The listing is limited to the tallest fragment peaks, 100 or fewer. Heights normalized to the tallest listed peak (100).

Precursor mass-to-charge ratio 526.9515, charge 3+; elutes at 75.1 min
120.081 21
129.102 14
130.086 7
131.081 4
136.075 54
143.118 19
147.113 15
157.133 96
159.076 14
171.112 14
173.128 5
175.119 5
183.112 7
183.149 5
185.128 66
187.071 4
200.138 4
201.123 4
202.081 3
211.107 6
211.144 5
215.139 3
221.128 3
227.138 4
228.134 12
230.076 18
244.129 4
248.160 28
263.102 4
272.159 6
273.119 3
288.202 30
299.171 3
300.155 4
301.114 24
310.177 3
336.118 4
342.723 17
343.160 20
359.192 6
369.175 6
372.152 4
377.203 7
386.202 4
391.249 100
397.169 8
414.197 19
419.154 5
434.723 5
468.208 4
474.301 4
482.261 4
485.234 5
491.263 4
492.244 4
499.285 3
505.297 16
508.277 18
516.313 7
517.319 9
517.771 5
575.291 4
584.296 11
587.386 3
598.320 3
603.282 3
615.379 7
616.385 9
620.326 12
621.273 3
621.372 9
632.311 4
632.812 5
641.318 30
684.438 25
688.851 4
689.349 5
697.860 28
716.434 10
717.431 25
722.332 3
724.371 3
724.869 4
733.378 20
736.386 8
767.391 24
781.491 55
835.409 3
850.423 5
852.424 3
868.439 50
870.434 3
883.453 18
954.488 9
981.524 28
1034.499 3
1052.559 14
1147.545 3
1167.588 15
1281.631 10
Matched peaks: 147.113 y1 | 248.160 y2 | 377.203 y3 | 505.297 y4 | 620.326 y5 | 767.391 y6 | 868.439 y7 | 434.723 y7^2 | 981.524 y8 | 491.263 y8^2 | 1052.559 y9 | 1167.588 y10 | 584.296 y10^2 | 1281.631 y11 | 641.318 y11^2 | 697.860 y12^2 | 733.378 y13^2 | 185.128 b2 | 598.320 b6 | 129.102 y1-18 | 130.086 y1-17 | 359.192 y3-18 | 850.423 y7-18 | 482.261 y8-18^2 | 575.291 y10-18^2 | 632.311 y11-18^2 | 688.851 y12-18^2 | 689.349 y12-17^2 | 724.371 y13-18^2 | 724.869 y13-17^2 | 157.133 a2 | 187.071 internal DA | 200.138 internal LN-28 | 202.081 internal ND-28 | 215.139 internal LT | 228.134 internal LN | 230.076 internal ND | 244.129 internal DK | 263.102 internal FD | 299.171 internal ALN | 300.155 internal DAL | 301.114 internal NDA | 343.160 internal LND | 414.197 internal ALND | 492.244 internal TFDK | 120.081 immonium F | 632.812 y11-18^2+i
Best hit: LALNDALTFDKETK, probability 99%
PTMs: none; Monoisotopic mass: 1577.8301 Da; Precursor error: +1.6 ppm; Share of listed intensity explained: 54%; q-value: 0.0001; Stretches of unproven order: none
Likely also present: SALPPLIVSR [z=2] - 159.076 b2 | 175.119 y1 | 272.159 b3 | 474.301 y4 | 587.386 y5 | 684.438 y6 | 781.491 y7

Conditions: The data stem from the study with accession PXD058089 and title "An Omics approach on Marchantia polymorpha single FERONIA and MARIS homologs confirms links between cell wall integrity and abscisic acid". This sample is of Marchantia polymorpha origin. Sample details: run type: fraction series; material: thallus with rhizoids; pooled conditions: Tak-1, Tak-2, Mpfer-1, Mpmri-1; extract: strong cation exchange fractionation; fraction: SCX fraction 6. The protease used was trypsin. Acquired on Q Exactive Plus with HCD.